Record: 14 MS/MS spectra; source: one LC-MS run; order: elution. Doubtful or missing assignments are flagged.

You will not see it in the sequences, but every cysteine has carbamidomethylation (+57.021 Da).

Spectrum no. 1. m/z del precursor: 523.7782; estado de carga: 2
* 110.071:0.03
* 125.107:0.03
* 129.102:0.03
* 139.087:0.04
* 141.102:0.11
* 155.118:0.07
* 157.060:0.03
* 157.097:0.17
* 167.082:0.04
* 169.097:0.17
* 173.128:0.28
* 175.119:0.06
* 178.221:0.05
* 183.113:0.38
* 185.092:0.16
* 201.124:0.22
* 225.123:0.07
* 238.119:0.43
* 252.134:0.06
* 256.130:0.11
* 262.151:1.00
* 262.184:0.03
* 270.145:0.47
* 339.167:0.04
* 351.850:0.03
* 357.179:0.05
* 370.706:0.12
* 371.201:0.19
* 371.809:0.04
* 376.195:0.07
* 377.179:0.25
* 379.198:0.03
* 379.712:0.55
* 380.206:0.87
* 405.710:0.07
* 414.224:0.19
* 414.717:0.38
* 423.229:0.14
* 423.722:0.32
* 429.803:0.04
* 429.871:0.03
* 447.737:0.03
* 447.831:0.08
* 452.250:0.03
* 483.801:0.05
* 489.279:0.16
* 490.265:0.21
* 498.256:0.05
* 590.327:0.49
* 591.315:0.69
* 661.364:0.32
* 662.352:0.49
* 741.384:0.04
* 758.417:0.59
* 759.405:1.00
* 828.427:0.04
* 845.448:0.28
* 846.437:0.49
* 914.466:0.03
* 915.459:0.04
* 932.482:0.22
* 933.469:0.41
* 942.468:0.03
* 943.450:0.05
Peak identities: 662.352 [y6], 759.405 [y7 +P], 380.206 [y7++], 846.437 [y8 +S], 423.722 [y8++], 201.124 [b2 +SL], 129.102 [y1-H2O], 371.201 [y7-H2O++], 828.427 [y8-H2O], 414.717 [y8-H2O++], 183.113 [b2-H2O], 270.145 [b3-H2O], 173.128 [a2]
Candidates:
1. SLSPSKGENK 25%
2. other 75%
Apparently also in the isolation window: LSSPATLNSR [z=2] - 175.119 [y1], 262.151 [y2], 376.195 [y3], 489.279 [y4], 590.327 [y5], 661.364 [y6], 758.417 [y7], 845.448 [y8], 932.482 [y9]

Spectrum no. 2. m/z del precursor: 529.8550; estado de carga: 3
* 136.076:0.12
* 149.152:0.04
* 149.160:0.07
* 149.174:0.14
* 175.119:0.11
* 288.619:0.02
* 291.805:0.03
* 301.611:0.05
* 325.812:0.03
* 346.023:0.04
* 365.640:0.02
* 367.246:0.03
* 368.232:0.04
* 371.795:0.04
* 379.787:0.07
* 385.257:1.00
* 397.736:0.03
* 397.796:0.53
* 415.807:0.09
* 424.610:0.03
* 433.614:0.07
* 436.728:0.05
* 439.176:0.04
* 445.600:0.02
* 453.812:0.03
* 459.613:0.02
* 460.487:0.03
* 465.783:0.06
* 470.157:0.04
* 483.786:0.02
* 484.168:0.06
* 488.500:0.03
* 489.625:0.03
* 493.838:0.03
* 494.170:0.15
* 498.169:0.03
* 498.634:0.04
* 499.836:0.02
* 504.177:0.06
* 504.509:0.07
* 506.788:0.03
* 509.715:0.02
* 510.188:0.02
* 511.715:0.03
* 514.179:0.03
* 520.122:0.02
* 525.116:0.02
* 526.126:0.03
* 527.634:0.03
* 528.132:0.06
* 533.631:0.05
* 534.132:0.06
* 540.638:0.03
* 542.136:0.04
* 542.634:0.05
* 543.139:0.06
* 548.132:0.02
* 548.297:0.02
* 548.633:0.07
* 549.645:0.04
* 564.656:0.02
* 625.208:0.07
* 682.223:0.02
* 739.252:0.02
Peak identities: no ion series assigned
Candidates: unknown

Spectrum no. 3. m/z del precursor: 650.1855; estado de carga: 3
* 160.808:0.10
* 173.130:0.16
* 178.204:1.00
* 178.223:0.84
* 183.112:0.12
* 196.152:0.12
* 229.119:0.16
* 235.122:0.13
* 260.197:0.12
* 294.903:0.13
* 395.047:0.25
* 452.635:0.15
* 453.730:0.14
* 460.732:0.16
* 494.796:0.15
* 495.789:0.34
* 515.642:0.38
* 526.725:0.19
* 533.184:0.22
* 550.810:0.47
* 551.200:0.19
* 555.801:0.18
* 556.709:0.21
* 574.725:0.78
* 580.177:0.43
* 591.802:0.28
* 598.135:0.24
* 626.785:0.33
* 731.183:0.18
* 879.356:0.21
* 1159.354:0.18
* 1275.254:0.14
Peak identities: no ion series assigned
Candidates: none found

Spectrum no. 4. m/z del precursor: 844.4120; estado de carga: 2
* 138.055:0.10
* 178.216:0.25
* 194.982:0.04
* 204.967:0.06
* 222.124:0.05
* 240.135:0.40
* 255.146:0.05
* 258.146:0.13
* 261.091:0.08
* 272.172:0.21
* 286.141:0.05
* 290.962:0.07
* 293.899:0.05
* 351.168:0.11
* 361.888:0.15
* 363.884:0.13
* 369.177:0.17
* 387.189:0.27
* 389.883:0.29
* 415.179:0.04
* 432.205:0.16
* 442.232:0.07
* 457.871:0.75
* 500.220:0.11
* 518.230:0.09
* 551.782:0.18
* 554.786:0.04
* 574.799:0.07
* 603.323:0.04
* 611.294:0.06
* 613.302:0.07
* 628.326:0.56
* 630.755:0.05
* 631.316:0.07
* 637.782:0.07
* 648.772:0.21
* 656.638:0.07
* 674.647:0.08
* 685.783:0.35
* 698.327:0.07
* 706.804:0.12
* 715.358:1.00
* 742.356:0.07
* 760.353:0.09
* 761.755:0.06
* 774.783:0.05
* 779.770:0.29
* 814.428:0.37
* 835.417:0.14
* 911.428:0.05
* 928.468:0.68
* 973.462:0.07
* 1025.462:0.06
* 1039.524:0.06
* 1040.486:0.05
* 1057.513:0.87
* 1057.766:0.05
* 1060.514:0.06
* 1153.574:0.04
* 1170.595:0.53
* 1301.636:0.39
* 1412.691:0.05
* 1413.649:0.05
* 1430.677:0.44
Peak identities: no ion series assigned
Candidates: no peptide assigned

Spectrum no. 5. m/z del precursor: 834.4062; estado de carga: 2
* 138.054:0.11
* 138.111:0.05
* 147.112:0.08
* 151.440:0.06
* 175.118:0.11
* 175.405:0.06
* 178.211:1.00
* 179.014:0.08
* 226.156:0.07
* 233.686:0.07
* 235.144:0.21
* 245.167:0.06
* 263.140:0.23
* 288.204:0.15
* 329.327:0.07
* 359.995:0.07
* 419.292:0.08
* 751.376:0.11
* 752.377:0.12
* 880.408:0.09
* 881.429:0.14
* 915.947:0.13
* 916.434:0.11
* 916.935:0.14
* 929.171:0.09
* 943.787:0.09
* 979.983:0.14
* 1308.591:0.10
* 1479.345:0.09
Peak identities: no ion series assigned
Candidates: not identified

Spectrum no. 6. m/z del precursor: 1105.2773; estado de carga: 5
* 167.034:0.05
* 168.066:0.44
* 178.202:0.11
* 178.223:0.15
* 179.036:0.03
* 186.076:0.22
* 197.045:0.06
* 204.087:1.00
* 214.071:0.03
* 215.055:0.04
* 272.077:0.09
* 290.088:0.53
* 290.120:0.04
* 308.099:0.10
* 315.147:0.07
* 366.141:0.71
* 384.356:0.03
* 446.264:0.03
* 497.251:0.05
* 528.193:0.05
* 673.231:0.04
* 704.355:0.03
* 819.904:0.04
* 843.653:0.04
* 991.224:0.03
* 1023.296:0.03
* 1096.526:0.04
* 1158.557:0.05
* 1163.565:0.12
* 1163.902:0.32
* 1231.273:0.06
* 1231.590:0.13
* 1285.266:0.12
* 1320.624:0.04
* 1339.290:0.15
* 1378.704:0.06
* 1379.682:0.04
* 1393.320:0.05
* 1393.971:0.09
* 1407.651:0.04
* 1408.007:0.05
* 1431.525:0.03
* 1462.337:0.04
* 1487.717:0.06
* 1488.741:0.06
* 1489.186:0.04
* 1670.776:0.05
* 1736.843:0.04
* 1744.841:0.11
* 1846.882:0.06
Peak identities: no ion series assigned
Candidates: unknown

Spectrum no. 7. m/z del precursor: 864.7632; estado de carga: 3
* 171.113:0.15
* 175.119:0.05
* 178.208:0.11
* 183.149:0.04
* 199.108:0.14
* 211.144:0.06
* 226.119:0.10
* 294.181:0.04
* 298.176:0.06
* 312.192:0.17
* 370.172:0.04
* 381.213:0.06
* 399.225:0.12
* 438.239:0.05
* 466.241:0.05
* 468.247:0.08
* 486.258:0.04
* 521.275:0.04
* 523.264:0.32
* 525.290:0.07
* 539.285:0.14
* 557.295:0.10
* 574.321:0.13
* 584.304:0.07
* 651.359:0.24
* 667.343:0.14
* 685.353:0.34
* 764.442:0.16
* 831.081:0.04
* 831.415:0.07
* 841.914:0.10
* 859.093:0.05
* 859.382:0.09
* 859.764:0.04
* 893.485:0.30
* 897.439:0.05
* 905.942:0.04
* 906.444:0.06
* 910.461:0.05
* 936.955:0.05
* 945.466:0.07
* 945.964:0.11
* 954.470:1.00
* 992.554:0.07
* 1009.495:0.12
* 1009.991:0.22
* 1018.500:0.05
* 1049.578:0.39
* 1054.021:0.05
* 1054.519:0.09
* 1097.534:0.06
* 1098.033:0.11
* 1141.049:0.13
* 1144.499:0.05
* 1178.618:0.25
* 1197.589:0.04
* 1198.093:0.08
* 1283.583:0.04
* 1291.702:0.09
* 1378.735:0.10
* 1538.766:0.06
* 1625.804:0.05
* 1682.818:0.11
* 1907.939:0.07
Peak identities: no ion series assigned
Candidates: unidentified

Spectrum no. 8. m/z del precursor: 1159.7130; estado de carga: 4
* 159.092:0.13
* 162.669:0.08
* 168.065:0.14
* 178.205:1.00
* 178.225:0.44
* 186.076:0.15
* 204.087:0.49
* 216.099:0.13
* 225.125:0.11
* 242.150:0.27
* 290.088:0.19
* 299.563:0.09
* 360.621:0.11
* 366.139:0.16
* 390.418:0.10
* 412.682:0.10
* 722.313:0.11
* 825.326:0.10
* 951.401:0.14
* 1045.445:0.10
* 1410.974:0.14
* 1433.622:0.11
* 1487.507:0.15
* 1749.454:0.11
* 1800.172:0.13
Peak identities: no ion series assigned
Candidates: no peptide assigned

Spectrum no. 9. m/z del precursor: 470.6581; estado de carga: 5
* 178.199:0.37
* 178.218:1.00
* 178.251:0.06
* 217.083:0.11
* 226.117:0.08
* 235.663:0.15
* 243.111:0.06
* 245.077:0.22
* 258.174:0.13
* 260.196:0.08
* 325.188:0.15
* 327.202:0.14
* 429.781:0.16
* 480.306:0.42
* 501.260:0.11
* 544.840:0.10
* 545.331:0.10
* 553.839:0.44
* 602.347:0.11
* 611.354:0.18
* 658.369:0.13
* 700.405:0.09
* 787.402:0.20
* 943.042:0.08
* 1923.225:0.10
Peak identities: no ion series assigned
Candidates: not identified

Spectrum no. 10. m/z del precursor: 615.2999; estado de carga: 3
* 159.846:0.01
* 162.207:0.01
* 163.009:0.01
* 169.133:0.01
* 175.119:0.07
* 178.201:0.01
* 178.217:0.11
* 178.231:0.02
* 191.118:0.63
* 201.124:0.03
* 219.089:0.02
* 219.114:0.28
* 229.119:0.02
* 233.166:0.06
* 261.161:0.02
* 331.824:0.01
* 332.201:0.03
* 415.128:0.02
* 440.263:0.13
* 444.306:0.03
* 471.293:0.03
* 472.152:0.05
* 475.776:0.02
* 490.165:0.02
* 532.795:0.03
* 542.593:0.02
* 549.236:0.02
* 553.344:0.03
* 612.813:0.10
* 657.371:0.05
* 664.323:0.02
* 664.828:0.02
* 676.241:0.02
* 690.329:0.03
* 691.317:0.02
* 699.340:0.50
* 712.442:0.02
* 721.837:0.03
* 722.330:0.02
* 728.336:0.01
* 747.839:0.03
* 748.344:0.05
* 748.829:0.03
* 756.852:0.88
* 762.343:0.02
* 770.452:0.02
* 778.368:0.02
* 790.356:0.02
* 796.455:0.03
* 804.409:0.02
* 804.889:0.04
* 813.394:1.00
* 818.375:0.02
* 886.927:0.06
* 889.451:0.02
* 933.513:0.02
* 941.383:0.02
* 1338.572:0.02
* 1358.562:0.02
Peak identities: 175.119 [y1 +R], 756.852 [y11++], 813.394 [y12++ +L], 886.927 [y13++ +F], 219.114 [b2 +AF], 332.201 [b3 +L], 748.344 [y11-NH3++], 804.889 [y12-NH3++], 191.118 [a2], 233.166 [int. FL-CO], 261.161 [int. FL]
Candidates:
1. AFLIILCCDDERYR 60%
2. other 40%

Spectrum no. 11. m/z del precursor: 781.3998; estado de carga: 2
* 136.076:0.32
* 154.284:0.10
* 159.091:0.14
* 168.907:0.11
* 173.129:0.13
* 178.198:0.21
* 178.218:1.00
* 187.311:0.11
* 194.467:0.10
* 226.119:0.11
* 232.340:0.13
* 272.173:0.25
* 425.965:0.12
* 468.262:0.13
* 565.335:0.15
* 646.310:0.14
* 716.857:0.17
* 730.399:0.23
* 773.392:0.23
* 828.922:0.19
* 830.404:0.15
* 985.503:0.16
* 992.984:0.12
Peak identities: no ion series assigned
Candidates: none found

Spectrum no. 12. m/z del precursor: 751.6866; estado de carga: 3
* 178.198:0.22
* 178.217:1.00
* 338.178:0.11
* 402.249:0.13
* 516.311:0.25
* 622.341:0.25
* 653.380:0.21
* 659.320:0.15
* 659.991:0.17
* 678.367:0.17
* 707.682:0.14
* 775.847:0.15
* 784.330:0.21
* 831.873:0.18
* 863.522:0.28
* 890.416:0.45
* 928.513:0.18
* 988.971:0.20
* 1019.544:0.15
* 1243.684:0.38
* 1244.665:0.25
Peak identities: no ion series assigned
Candidates: not identified

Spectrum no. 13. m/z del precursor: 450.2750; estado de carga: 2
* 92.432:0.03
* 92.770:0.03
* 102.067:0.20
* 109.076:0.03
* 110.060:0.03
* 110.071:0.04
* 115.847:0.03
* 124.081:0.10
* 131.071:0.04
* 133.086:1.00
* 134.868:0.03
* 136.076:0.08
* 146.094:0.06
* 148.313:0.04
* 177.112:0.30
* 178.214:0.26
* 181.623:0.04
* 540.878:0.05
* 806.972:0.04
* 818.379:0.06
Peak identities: no ion series assigned
Candidates: unidentified

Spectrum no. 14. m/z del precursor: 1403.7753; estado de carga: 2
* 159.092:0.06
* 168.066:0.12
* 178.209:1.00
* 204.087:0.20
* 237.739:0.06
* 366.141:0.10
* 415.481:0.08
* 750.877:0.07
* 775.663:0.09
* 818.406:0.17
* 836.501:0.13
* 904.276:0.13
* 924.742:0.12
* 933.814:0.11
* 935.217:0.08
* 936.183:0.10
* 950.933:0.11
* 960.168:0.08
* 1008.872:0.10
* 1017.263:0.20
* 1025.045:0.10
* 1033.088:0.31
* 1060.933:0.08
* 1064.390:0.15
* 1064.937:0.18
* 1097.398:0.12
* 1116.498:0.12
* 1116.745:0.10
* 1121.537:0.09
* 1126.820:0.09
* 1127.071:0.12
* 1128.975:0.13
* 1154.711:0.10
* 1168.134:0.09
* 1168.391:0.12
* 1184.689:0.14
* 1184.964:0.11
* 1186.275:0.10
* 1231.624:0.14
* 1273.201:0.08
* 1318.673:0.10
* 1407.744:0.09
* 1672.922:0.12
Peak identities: no ion series assigned
Candidates: none found

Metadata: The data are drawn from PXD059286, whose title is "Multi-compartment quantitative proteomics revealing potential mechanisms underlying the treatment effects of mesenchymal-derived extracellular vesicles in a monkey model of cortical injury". Sample species: Macaca mulatta. Sample details: material: depleted plasma; health: cortical injury of primary motor cortex; time: 14 days after injury (before second infusion). Protein cleavage by trypsin. Fragmentation by HCD; spectra measured on Orbitrap Fusion Lumos.